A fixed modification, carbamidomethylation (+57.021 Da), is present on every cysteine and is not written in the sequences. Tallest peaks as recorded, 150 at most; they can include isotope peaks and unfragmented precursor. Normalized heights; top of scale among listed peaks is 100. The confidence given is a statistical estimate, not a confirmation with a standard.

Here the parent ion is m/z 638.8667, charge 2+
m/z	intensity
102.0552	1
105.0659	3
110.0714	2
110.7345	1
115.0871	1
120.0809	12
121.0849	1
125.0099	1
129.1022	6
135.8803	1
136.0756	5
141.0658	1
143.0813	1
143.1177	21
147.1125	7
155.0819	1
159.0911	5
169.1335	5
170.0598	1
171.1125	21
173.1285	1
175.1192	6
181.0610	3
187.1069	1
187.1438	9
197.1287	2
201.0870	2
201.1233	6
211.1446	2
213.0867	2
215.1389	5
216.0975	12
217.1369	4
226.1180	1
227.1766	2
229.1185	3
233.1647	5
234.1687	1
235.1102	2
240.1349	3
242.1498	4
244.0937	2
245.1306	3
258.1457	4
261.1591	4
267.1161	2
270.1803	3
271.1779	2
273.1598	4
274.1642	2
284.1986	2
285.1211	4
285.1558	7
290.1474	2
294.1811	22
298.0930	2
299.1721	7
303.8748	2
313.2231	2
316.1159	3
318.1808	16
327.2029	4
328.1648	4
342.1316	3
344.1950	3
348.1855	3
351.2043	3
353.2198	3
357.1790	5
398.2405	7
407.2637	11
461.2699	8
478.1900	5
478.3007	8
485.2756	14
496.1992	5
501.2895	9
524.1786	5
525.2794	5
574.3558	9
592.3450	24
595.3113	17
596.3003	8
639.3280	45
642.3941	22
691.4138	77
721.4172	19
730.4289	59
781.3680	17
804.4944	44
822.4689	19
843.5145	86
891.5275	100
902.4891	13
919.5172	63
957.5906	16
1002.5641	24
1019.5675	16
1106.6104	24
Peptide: GISQSIVNALFK
Assignment confidence: very high, 99%
Modifications: none; Chemical formula: C58H97N15O17; Monoisotopic mass: 1275.7187 Da; Mass error: +0.1 ppm; Matched intensity: 45%
Fragment ions: y1 = 147.1125; y2 = 294.1811; y3 = 407.2637; y4 = 478.3007; y5 = 592.3450; y6 = 691.4138; y7 = 804.4944; y8 = 891.5275; y10 = 1106.6104; b2 = 171.1125; b3 = 258.1457; y1-H2O = 129.1022; y4-NH3 = 461.2699; y9-NH3 = 1002.5641; y9-H2O(2+) = 501.2895; b3-H2O = 240.1349; a2 = 143.1177; IS-CO internal = 173.1285; IS internal = 201.1233; SQ internal = 216.0975; LF-CO internal = 233.1647; LF internal = 261.1591; VNA internal = 285.1558; NAL internal = 299.1721; IVN internal = 327.2029; IVNA internal = 398.2405; imm(F) = 120.0809; imm(F) isotope = 121.0849; LF-CO internal isotope = 234.1687

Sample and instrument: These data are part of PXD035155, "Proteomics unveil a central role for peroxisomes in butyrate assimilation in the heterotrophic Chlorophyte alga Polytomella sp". Sample origin: Polytomella sp. SAG 198.80. The sample: strain: SAG 198.80; material: cells; medium: HBP medium with butyrate (1 gC/L); time: exponential growth phase. The protease here was trypsin. Instrument of acquisition: Q Exactive HF.